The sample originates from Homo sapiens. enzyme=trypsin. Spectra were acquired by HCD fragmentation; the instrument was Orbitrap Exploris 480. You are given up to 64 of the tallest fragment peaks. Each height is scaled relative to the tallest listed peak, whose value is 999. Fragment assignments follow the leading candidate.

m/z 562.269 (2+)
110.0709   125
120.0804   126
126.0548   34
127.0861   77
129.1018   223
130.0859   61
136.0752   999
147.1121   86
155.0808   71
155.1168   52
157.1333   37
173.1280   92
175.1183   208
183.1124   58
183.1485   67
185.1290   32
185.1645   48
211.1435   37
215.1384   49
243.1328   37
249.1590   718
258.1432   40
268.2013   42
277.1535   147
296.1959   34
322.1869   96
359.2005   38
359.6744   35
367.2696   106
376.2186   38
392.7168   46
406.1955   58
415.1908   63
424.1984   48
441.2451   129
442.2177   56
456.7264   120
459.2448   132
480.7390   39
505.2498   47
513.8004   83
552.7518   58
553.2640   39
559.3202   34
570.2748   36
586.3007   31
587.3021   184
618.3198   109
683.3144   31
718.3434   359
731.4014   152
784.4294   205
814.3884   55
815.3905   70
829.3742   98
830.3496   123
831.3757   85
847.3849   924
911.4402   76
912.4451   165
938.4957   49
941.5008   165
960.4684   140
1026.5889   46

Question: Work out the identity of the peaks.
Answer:
  175.1183 y1 +R
  322.1869 y2 +F
  459.2448 y3 +H
  587.3021 y4 +Q
  718.3434 y5 +M
  359.6744 y5(2+)
  847.3849 y6 +E
  424.1984 y6(2+)
  960.4684 y7 +I
  480.7390 y7(2+)
  277.1535 b2 +YI
  406.1955 b3 +E
  442.2177 y3-NH3
  570.2748 y4-NH3
  829.3742 y6-H2O
  415.1908 y6-H2O(2+)
  249.1590 a2
  553.2640 p-H2O(2+)
  215.1384 internal IE-CO
  243.1328 internal IE
  110.0709 Imm-H
  120.0804 Imm-F
  136.0752 Imm-Y

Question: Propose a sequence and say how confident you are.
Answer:
- YIEMQHFR, secure, 99%